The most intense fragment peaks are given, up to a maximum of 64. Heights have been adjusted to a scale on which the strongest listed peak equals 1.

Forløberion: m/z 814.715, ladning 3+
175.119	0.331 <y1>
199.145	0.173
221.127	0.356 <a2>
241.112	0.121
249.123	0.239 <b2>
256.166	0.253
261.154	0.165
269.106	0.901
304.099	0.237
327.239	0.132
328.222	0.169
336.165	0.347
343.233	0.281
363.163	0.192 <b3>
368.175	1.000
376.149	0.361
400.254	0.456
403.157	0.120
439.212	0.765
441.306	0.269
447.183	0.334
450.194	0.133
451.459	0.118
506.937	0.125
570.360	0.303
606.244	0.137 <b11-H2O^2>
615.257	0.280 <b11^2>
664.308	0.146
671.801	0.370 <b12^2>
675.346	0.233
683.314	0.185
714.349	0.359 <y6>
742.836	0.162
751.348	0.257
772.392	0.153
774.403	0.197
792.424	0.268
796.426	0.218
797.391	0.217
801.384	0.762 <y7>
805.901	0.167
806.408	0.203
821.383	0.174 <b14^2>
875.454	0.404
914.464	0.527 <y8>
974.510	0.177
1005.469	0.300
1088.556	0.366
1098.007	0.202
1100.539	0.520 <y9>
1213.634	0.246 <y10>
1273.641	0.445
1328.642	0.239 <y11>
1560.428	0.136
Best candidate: TFNAPHGDHHDLWISPENAQR 90%
Chemical formula: C107H152N34O33; Monoisotopic mass: 2441.1261 Da; Share of listed intensity explained: 30%; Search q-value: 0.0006; Precursor neutral mass: 2441.123 Da

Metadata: The sample derives from Maribacter sp. MAR_2009_72. Experimental condition: strain: MAR_2009_72 (DSM 29384); material: cells; medium: HaHa_100V with 0.3 g/L casamino acids; treatment: galactose; dose: 2 g/L; time: harvest at OD600 0.25. Digestion was done with trypsin. Instrument = Q Exactive HF; fragmentation = HCD.